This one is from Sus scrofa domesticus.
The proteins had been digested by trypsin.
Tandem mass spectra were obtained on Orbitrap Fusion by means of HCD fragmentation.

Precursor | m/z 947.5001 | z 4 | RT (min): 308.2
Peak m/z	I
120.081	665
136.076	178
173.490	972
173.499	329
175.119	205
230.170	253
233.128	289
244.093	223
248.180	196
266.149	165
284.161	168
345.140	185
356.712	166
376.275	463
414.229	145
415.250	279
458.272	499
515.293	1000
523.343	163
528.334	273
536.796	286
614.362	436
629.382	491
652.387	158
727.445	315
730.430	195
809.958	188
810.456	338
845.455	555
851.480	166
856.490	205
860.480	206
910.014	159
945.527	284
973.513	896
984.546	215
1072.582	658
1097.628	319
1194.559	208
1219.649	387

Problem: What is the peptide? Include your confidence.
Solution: [TMT6plex]-GQLTTDQVFPYPSVLNEDQTQVLQELVGPVSR
Match probability: 99%

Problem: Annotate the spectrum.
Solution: 120.081 (immonium F), 136.076 (immonium Y), 175.119 (y1), 230.170 (tag ion), 244.093 (internal DQ), 266.149 (internal PSV-H2O), 284.161 (internal PSV), 345.140 (internal TDQ), 415.250 (b2), 458.272 (y4), 515.293 (y5), 528.334 (b3), 614.362 (y6), 629.382 (b4), 727.445 (y7), 730.430 (b5), 845.455 (b6), 856.490 (y8), 973.513 (b7), 984.546 (y9), 1072.582 (b8), 1097.628 (y10), 1219.649 (b9)

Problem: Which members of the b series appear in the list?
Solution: b2, b3, b4, b5, b6, b7, b8 and b9.

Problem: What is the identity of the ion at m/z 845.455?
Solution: The signal at m/z 845.455 corresponds to b6, namely the first 6 residues (GQLTTD), charge 1+.

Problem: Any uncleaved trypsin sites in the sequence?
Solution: There are none.

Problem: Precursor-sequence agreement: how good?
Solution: The error is +0.9 ppm, given a calculated m/z of 947.4992.